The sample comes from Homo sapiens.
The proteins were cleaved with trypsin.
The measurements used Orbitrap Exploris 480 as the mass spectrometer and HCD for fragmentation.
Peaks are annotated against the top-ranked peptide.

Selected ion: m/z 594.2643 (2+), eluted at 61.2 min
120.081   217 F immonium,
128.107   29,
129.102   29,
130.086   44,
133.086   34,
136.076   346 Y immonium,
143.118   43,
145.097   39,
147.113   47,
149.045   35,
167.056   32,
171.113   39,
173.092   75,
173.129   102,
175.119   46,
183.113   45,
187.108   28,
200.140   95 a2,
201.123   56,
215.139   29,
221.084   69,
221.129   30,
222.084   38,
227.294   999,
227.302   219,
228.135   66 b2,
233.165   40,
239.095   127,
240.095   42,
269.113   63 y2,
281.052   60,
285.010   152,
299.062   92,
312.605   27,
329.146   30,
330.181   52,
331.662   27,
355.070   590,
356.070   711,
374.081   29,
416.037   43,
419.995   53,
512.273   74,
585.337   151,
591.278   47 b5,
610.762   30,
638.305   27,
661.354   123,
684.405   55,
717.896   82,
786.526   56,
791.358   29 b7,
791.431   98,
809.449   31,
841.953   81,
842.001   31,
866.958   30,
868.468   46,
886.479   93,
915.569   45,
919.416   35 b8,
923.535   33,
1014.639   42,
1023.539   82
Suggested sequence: NLTDFAEQYS
Assignment confidence: 0.50
Observed mass: 1186.514 Da